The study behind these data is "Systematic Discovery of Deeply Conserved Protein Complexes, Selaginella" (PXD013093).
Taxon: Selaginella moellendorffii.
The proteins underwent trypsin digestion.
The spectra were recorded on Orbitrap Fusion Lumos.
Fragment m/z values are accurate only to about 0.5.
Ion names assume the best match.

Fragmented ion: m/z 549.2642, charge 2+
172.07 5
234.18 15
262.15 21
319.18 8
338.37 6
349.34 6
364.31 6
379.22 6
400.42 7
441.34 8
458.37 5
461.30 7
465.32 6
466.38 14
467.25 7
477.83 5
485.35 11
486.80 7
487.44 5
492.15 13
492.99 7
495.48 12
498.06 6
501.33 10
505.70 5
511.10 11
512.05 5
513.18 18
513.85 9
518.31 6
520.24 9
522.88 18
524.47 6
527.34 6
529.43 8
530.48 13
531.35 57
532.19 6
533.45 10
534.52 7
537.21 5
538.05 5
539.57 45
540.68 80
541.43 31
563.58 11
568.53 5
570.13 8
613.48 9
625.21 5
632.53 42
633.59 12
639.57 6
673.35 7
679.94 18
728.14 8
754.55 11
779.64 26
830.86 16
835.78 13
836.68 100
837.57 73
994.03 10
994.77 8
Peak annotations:
a2 234.18
b2 262.15
b3 319.18
y2 338.37
b4 466.38
y3 485.35
precursor-18^2 540.68
b5 613.48
y4 632.53
y4 isotope 633.59
y5 779.64
y6 836.68
Proposed peptide: NFGFFFYR
Chance of being right: 99%
PTMs: none
Calculated monoisotopic mass: 1096.5131 Da
Precursor mass error: +0.7 ppm
Explained intensity: 36%
Cleavages seen: 5 of 7
Observed mass: 1096.514 Da
Order not shown by the fragments: N1-F2, Y7-R8